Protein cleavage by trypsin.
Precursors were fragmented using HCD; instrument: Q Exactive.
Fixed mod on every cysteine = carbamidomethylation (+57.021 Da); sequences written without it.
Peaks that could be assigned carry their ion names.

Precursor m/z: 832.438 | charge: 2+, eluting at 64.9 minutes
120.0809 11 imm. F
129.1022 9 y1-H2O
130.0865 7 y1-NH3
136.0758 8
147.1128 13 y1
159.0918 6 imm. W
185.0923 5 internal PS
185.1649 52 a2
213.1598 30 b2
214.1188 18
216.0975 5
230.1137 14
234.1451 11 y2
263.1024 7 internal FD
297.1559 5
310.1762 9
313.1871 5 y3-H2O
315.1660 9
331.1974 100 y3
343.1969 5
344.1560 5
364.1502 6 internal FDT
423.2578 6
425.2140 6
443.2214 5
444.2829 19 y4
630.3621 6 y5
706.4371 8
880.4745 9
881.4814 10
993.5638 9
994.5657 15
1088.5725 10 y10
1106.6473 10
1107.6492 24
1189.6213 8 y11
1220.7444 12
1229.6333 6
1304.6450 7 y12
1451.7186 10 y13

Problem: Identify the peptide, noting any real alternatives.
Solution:
  VIFDTGSSNLWIPSK [confident, 99%]
Apparently also in the isolation window: VNTQILLENTLLYK/2 at m/z 831.48, with b2 214.1188, y2 310.1762, b3 315.1660, y3 423.2578, b4 443.2214, y7 880.4745, y8 993.5638, y9 1106.6473